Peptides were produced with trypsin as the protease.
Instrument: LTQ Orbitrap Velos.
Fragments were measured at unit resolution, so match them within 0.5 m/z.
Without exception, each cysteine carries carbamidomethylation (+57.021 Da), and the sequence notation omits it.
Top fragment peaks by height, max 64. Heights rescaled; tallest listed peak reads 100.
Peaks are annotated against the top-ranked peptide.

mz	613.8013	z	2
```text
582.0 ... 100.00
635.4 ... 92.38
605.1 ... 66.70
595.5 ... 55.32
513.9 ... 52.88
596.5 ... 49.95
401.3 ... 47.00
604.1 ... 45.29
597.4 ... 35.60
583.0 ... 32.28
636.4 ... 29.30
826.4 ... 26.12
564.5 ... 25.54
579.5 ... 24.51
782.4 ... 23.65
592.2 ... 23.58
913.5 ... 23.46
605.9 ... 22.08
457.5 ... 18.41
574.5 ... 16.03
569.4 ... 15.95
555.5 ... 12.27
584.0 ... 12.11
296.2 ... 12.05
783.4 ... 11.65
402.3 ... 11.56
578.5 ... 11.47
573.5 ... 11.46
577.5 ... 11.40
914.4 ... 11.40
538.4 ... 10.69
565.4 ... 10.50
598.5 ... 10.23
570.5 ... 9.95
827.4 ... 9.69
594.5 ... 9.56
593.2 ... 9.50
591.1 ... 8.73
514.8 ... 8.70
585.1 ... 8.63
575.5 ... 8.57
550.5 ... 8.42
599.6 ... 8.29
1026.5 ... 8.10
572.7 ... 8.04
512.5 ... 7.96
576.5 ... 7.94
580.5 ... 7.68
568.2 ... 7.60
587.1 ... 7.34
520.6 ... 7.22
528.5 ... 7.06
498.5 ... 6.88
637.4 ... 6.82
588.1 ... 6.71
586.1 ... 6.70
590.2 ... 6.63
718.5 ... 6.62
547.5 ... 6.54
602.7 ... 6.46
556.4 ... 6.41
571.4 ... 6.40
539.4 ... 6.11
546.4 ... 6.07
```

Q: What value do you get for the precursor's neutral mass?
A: 1225.588 Da, where the mass equals 2 times (m/z − 1.00728).

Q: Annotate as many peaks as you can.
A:
401.3,y3+
538.4,y4+
635.4,y5+
782.4,y6+
913.5,y7+
457.5,y7++
1026.5,y8+
513.9,y8++
564.5,y9++
592.2,b5+
826.4,b7+
296.2,b3-H2O+
605.1,parent-H2O++
402.3,y3+ isotope
593.2,b5+ isotope
636.4,y5+ isotope
783.4,y6+ isotope
827.4,b7+ isotope
914.4,y7+ isotope

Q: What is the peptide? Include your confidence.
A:
1. VTIMM(ox)PHPER | 95%